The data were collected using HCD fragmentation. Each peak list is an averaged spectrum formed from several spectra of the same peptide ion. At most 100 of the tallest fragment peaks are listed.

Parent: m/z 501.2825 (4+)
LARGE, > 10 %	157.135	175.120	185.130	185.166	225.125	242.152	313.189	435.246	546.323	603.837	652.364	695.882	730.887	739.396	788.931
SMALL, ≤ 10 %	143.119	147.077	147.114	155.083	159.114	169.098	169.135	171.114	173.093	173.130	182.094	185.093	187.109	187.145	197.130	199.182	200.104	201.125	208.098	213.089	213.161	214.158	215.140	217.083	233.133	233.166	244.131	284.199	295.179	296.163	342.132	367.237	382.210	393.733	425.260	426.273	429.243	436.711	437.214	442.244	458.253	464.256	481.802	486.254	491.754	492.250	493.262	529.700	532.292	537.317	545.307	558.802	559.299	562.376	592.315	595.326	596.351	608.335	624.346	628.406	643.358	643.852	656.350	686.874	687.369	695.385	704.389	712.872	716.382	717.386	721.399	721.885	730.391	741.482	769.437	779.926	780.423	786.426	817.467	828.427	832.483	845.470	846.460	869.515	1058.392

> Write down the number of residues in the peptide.
Residues: 17.

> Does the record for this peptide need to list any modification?
Nope.

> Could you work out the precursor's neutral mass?
2001.101 Da, from (m/z − 1.00728) × 4.

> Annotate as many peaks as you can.
- y1 +R, 175.120
- y6(2+), 425.260
- y7(2+) +I, 481.802
- y8(2+) +E, 546.323
- y9(2+) +D, 603.837
- y10(2+) +P, 652.364
- y10(3+), 435.246
- y11(2+) +S, 695.882
- y11(3+), 464.256
- y12(2+) +S, 739.396
- y12(3+), 493.262
- y13(2+) +V, 788.931
- y14(2+) +L, 845.470
- b2 +LQ, 242.152
- b3 +A, 313.189
- b4 +L, 426.273
- y5-17, 704.389
- y6-17, 832.483
- y8-18(2+), 537.317
- y10-18(2+), 643.358
- y10-17(2+), 643.852
- y11-18(2+), 686.874
- y11-17(2+), 687.369
- y12-18(2+), 730.391
- y12-17(2+), 730.887
- y13-18(2+), 779.926
- y13-17(2+), 780.423
- b2-17, 225.125
- b3-18, 295.179
- b3-17, 296.163
- a2, 214.158
- int. AL-28, 157.135
- int. VS-28, 159.114
- int. VS-18, 169.098
- int. SP, 185.093
- int. AL, 185.130
- int. LV-28, 185.166
- int. VS, 187.109
- int. QA, 200.104
- int. PD, 213.089
- int. LV, 213.161
- int. ALV, 284.199
- int. PDE, 342.132
- int. DEIK, 486.254

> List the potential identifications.
LQALVSSPDEIKNLYRR, probability 99%